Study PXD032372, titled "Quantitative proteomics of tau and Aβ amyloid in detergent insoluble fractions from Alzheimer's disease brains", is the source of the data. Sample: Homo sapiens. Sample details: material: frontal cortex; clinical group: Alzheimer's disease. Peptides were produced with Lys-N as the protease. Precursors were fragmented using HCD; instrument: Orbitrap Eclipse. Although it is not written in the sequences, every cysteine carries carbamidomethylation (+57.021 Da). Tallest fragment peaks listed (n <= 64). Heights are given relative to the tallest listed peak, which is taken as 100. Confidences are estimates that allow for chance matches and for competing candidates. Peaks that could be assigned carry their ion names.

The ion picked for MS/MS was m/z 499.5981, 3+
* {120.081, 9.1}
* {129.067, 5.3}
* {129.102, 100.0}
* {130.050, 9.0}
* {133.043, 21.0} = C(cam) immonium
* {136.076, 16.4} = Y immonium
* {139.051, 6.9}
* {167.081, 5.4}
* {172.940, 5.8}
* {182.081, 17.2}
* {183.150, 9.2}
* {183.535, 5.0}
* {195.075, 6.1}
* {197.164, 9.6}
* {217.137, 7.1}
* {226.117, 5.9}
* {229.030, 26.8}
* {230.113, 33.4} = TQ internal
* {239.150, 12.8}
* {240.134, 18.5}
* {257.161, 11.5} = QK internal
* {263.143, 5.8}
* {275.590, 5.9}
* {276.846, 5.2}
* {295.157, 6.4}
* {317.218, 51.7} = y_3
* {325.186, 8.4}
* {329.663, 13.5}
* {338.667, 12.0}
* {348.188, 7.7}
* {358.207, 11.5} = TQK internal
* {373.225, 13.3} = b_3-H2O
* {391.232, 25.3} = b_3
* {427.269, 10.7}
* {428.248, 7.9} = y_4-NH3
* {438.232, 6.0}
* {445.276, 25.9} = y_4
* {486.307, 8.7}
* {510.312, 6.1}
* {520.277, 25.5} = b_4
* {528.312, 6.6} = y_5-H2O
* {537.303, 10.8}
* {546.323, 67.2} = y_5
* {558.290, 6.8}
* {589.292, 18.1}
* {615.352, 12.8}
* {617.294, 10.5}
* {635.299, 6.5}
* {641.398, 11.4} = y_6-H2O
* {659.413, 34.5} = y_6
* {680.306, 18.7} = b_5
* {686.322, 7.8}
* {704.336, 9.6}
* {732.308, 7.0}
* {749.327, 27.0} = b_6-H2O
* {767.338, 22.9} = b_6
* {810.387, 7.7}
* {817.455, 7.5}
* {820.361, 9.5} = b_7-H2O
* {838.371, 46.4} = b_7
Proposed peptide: KYVECSALTQKGL
Estimated confidence: 99%
Mods: only the fixed ones | Formula: C65H109N17O21S | Intensity explained: 51% | Measured neutral mass: 1495.772 Da | Stretches of unproven order: K1-V3, K11-L13